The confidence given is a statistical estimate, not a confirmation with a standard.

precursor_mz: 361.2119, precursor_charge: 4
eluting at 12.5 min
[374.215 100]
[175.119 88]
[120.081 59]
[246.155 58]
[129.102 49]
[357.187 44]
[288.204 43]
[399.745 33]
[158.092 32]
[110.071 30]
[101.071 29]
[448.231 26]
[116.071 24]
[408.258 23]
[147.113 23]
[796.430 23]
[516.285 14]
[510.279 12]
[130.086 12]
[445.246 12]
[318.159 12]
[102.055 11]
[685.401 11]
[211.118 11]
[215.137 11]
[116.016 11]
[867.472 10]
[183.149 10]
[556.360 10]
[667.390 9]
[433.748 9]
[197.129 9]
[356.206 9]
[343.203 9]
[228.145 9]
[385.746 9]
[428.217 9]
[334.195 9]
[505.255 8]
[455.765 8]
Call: ARLSKELQAAQAR
Assignment confidence: near certain
Modifications: none | Monoisotopic mass: 1440.8161 Da | Precursor mass error: +1.7 ppm | Matched intensity: 55% | Bond coverage: 9 of 12 | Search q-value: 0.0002 | Organism: Homo sapiens | Residues whose order the peaks leave open: A1-R2, L3-K5
Ion assignments: y1 = 175.12 | y2 = 246.16 | y3 = 374.22 | y4 = 445.25 | y5 = 516.29 | b2 = 228.15 | b5 = 556.36 | b6 = 685.40 | b6++ = 343.20 | b7++ = 399.75 | y1-NH3 = 158.09 | y3-H2O = 356.21 | y3-NH3 = 357.19 | y4-NH3 = 428.22 | b2-NH3 = 211.12 | b6-H2O = 667.39 | b6-H2O++ = 334.20 | imm Q = 101.07 | imm E = 102.06

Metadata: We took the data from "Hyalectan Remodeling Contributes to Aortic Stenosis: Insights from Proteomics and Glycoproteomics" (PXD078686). The sample was prepared from Homo sapiens. Human aortic valve leaflets from heart transplant donors (controls) and from patients with calcific aortic valve disease, the latter split into noncalcified and calcified regions, were profiled by extracellular matrix proteomics to study hyalectan remodelling. This dataset holds the guanidine hydrochloride (core matrisome) extracts. Sample details: material: aortic valve leaflet; extract: 4 M guanidine hydrochloride extract (core matrisome), deglycosylated. Digestion enzyme: trypsin. Precursors were fragmented using HCD; instrument: Q Exactive HF.